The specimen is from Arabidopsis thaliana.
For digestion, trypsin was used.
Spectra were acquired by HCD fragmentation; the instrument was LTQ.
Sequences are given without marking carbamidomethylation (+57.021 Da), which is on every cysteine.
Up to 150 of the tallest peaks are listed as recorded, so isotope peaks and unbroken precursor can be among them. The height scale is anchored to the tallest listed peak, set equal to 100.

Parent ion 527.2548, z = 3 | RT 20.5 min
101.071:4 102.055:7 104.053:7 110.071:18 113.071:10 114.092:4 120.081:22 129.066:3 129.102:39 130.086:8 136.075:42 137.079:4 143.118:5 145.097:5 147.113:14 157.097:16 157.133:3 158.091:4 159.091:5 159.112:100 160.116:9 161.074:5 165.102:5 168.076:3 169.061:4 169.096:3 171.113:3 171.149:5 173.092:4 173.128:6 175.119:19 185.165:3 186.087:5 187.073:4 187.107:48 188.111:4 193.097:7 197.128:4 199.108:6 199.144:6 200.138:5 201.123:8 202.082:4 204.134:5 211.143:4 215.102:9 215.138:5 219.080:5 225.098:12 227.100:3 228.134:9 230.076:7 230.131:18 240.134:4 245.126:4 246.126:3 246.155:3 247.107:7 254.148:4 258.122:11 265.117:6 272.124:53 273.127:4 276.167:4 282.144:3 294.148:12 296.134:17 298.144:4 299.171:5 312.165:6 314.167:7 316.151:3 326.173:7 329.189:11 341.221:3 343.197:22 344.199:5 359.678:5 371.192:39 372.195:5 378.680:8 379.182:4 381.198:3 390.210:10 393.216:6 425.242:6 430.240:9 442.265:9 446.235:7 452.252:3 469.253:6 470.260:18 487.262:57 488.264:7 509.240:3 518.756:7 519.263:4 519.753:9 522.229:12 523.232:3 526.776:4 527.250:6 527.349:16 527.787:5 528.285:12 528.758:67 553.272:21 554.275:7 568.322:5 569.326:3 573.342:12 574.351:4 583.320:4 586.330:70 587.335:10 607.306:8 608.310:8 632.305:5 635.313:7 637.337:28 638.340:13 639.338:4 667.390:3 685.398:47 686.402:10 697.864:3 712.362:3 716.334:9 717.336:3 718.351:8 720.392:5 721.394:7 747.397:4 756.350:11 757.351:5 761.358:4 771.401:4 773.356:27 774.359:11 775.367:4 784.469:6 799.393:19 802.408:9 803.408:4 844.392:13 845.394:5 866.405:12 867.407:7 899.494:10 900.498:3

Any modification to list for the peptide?
Negative.

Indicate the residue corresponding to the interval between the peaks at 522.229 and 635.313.
Subtraction gives 113.084, which matches the residue mass of leucine or isoleucine (L/I) (113.084).

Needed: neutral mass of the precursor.
Taking the proton mass 1.00728 off the m/z and then multiplying by 3 gives 1578.743 Da.

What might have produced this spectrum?
SHAPELTAGYYNTR
Chance of being right: 0.99
Could also be: none close

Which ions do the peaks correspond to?
102.06 (immonium E) | 110.07 (immonium H) | 136.08 (immonium Y) | 137.08 (immonium Y 13C) | 158.09 (y1-NH3) | 175.12 (y1) | 225.10 (b2) | 276.17 (y2) | 296.13 (b3) | 359.68 (b7-H2O 2+) | 390.21 (y3) | 522.23 (b5) | 523.23 (b5 13C) | 527.25 (p 3+) | 553.27 (y4) | 554.28 (y4 13C) | 635.31 (b6) | 716.33 (y5) | 717.34 (y5 13C) | 718.35 (b7-H2O) | 773.36 (y6) | 774.36 (y6 13C) | 775.37 (y6 13C2) | 844.39 (y7) | 845.39 (y7 13C)